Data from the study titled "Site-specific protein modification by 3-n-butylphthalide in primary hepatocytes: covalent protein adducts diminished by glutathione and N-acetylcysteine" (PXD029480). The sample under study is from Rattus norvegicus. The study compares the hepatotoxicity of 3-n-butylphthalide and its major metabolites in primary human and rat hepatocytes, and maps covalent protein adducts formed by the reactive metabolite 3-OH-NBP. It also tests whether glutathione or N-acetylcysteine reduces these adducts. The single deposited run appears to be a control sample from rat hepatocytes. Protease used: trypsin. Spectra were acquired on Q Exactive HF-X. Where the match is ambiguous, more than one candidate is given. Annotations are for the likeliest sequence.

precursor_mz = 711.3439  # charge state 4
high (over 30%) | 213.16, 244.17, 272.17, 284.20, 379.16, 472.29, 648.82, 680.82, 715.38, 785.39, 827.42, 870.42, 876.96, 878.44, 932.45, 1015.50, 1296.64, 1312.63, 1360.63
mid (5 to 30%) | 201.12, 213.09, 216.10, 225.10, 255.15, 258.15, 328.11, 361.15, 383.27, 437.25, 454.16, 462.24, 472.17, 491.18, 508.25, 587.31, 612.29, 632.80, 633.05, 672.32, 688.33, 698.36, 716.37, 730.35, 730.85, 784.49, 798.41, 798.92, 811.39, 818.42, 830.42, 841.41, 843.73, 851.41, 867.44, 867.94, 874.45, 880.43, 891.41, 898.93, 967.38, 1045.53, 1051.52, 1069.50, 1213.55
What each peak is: [(272.17, "y2"), (472.29, "y4"), (587.31, "y5"), (715.38, "y6"), (878.44, "y7"), (1015.50, "y8"), (508.25, "y8++"), (1360.63, "y11"), (680.82, "y11++"), (730.35, "y12++"), (830.42, "y14++"), (898.93, "y15++"), (891.41, "y23+++"), (258.15, "b3"), (255.15, "y2-NH3"), (698.36, "y6-NH3"), (1296.64, "y11-CH4SO"), (648.82, "y11-CH4SO++"), (798.41, "y14-CH4SO++"), (437.25, "int(HSIV)"), (491.18, "int(PDDY)"), (730.85, "y12++ 13C")]
Proposed peptides: {"AVSGPDDYLQHSIVPTM(ox)HYQDSLPR": 0.85, "AVSGPDDYLQHSIVP(ox)TMHYQDSLPR": 0.15}
The peaks do not settle the modification site.
PTMs: oxidation on M17
Molecular formula: C124H188N34O41S
Monoisotopic mass: 2841.3392 Da
Bond coverage: 12 of 24
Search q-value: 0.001
Protein: Carnitine O-palmitoyltransferase 2, mitochondrial (Cpt2, P18886)
Protein positions: 27-51
Precursor neutral mass: 2841.346 Da
Specificity: one end was not made by the enzyme
Order not shown by the fragments: A1-V2, G4-Q10, S12-I13, P15-M17, S22-L23, P24-R25